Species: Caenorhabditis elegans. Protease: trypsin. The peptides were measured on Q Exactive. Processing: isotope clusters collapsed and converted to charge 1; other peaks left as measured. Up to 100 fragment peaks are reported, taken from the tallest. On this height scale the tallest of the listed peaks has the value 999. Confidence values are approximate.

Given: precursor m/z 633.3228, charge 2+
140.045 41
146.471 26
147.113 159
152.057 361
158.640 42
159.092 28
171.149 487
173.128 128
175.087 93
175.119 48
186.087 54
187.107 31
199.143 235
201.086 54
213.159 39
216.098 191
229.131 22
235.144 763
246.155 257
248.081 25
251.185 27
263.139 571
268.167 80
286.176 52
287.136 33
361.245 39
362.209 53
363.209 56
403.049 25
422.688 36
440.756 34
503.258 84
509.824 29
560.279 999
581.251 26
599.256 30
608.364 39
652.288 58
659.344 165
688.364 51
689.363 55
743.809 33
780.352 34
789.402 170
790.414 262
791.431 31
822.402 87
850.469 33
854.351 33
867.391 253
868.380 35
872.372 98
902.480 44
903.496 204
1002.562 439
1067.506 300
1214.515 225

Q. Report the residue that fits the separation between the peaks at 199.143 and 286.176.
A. With a residue mass of 87.032, serine (S) matches the gap of 87.033.

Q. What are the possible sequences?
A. VVSLSGANDFEK
Certainty: confident
Not ruled out: nothing close

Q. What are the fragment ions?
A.
- 147.113: y1
- 171.149: a2
- 199.143: b2
- 216.098: int(SGA)
- 268.167: b3-H2O
- 286.176: b3
- 652.288: y5
- 780.352: y7
- 867.391: y8
- 1067.506: y10

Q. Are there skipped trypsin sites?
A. No site was missed.